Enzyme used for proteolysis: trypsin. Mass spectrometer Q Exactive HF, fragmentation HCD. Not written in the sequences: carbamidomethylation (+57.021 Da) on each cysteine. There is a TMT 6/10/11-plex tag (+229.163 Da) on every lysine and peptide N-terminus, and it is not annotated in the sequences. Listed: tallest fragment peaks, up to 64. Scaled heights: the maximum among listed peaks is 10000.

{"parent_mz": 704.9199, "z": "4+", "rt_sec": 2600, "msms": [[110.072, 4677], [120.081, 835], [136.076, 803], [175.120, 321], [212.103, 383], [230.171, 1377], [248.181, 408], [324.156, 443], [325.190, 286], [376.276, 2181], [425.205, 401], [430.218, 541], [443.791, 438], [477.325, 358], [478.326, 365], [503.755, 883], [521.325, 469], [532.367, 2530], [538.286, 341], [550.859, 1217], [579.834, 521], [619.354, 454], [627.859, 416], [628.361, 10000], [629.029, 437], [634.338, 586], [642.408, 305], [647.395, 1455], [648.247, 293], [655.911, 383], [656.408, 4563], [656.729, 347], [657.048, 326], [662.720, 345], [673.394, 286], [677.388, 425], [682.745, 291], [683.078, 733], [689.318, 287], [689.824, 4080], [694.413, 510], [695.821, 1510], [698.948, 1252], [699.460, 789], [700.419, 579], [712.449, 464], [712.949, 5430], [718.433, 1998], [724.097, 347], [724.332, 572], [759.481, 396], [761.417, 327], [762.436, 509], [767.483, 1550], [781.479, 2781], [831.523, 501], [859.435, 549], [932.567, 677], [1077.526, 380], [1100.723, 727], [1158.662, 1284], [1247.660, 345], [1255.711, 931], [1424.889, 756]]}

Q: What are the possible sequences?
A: LKGELTPNLHPPETIADGVK
Chance of being right: 0.99

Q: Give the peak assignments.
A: 628.361 = y10^2+, 712.949 = b9^2+, 110.072 = immonium H, 656.408 = b8^2+, 781.479 = b10^2+, 532.367 = y3, 376.276 = y1, 718.433 = y5, 647.395 = y4, 230.171 = tag ion, 1158.662 = y9, 550.859 = b6^2+, 1255.711 = y10, 1424.889 = b9, 1100.723 = b6, 932.567 = y7, 700.419 = b15^3+, 579.834 = y9^2+, 762.436 = b17^3+, 831.523 = y6, 521.325 = b10^3+, 619.354 = y10-H2O^2+, 324.156 = PPE internal, 443.791 = b4^2+, 629.029 = b13^3+, 425.205 = PPET internal, 212.103 = PN internal, 724.097 = b16^3+, 662.720 = b14^3+, 538.286 = PPETI internal, 325.190 = PNL internal

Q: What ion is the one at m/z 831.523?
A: The peak at m/z 831.523 is the ion y6, which here means the last 6 residues (IADGVK), charge 1+.

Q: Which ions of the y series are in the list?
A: y1, y3, y4, y5, y6, y7, y9 and y10.